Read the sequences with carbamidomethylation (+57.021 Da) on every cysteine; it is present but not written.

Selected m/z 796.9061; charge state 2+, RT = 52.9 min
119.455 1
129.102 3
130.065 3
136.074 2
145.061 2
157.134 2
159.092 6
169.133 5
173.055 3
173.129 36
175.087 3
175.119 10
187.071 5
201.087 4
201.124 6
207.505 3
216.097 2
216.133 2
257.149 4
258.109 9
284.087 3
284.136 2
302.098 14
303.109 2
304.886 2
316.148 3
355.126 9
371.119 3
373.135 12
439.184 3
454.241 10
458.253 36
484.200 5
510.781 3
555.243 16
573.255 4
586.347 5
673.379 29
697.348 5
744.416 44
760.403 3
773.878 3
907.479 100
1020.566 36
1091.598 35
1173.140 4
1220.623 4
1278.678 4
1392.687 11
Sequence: SIN[+0.9840]GEAIYASKPWR
Confidence: almost certain, 99%
Molecular formula: C72H109N19O22 | Monoisotopic mass: 1591.7995 Da | Cleavages seen: 11 of 13 | From protein: Tissue alpha-L-fucosidase (FUCA1, P04066) | Observed mass: 1591.798 Da | Order taken from the database: S1-I2, P12-W13
Peak labels:
y1 +R	175.12
y3 +PW	458.25
y4 +K	586.35
y5 +S	673.38
y6 +A	744.42
y7 +Y	907.48
y7++	454.24
y8 +I	1020.57
y8++	510.78
y9 +A	1091.60
y10 +E	1220.62
y12 +N[+0.9840]G	1392.69
b2 +SI	201.12
b3 +N[+0.9840]	316.15
b6 +GEA	573.26
b5-H2O	484.20
b6-H2O	555.24
a2	173.13
internal N[+0.9840]G-CO	145.06
internal N[+0.9840]G	173.06
internal GE	187.07
internal EA	201.09
internal SK	216.13
internal GEA	258.11
internal N[+0.9840]GE-H2O	284.09
internal N[+0.9840]GE	302.10
internal N[+0.9840]GEA	373.14
immonium Y	136.07
immonium W	159.09

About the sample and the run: The sample was taken from Homo sapiens. Fragmentation: HCD.